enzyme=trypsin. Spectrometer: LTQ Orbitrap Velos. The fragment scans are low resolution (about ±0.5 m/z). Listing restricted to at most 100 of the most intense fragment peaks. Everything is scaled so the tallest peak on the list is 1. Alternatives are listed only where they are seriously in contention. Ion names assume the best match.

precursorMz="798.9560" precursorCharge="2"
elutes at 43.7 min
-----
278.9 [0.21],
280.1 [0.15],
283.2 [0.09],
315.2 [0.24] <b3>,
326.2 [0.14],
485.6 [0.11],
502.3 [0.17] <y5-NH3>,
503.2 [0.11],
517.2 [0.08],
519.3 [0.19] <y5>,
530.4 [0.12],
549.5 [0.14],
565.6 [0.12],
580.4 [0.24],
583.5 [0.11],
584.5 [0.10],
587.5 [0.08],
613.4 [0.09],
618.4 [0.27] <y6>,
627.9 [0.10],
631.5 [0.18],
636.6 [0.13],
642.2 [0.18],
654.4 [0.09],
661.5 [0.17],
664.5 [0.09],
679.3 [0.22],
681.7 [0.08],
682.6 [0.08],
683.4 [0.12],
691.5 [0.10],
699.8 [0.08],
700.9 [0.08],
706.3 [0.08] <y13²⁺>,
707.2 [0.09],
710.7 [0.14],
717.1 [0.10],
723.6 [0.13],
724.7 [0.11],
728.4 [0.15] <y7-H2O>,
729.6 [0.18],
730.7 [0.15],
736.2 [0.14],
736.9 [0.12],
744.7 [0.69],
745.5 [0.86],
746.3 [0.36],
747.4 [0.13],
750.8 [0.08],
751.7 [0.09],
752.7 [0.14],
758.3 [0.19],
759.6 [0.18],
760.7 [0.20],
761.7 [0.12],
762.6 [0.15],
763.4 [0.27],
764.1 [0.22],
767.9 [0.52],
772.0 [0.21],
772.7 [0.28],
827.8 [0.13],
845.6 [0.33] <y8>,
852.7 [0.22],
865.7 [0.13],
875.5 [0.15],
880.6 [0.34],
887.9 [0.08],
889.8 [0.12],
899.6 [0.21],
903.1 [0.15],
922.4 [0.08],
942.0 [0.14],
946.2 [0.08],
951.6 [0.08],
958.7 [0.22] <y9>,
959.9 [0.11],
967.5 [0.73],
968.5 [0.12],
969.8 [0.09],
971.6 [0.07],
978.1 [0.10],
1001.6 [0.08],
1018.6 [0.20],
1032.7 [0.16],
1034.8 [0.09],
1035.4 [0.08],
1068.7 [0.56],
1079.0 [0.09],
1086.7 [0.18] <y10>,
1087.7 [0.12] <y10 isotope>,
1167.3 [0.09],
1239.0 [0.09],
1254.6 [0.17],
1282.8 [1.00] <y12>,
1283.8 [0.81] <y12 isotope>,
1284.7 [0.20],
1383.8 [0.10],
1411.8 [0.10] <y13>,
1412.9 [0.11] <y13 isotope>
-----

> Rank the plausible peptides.
GKEPVQIVQVSTVGR (secure, 99%)

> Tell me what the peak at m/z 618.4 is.
At m/z 618.4: y6, corresponding to the last 6 residues (VSTVGR), charge 1+.